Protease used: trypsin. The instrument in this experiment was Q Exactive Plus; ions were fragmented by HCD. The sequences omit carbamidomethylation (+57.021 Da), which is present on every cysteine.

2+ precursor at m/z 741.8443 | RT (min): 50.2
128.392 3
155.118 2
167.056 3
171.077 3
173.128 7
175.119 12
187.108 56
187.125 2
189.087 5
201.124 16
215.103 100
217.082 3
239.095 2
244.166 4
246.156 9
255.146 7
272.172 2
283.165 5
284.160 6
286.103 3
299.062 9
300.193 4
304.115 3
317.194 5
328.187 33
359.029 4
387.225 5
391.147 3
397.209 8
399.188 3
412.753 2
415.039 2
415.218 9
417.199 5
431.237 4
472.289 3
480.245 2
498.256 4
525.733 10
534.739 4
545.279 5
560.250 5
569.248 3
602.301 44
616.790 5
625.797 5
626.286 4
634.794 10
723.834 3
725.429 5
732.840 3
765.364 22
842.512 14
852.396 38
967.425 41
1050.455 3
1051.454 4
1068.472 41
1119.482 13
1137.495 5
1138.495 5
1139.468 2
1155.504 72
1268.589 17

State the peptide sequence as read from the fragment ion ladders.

The precursor ion (m/z 741.8443, charge 2+) has a neutral mass of 1481.674 Da.

The y series goes from the C-terminus, and its starting value is water plus a proton (19.018):
y1 175.119: +156.101 = R
y2 246.156: +71.037 = A
y3 317.194: +71.038 = A
y4 431.237: +114.043 = N
y5 545.279: +114.042 = N
y6 602.301: +57.022 = G
y7 765.364: +163.063 = Y
y8 852.396: +87.032 = S
y9 967.425: +115.029 = D
y10 1068.472: +101.047 = T
y11 1155.504: +87.032 = S
y12 1268.589: +113.085 = L/I
Mass difference, last y ion to MH+: 214.09 = tentatively D + V, order unknown

b ladder as read from the N-terminus, with a proton (1.007) as the base:
b2 215.103: +214.096 = tentatively D + V, order unknown
b3 328.187: +113.084 = L/I
b4 415.218: +87.031 = S

Putting the steps together: {214.096}LSTDSYGNNAAR. This is not a full sequence. Read L as L or I.

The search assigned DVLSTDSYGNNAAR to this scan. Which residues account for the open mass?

214.096 Da is DV, whose residues add up to 214.095.
Peptide mass: 1481.675 Da (calculated).

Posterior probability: 99%
Annotated peaks: internal ST-H2O = 171.077, internal LS-CO = 173.128, y1 = 175.119, a2 = 187.108, internal ST = 189.087, internal LS = 201.124, b2 = 215.103, internal TD = 217.082, y2 = 246.156, internal STD-H2O = 286.103, a3 = 300.193, internal STD = 304.115, y3 = 317.194, b3 = 328.187, a4 = 387.225, internal STDS = 391.147, b4-H2O = 397.209, b4 = 415.218, internal LSTD = 417.199, y4 = 431.237, b5-H2O = 498.256, y10-H2O++ = 525.733, y10++ = 534.739, y5 = 545.279, y11-H2O++ = 569.248, y6 = 602.301, y12-H2O++ = 625.797, y12-NH3++ = 626.286, y12++ = 634.794, parent-H2O++ = 732.840, y7 = 765.364, y8 = 852.396, y9 = 967.425, y10-H2O = 1050.455, y10-NH3 = 1051.454, y10 = 1068.472, y11-H2O = 1137.495, y11-H2O 13C = 1138.495, y11 = 1155.504, y12 = 1268.589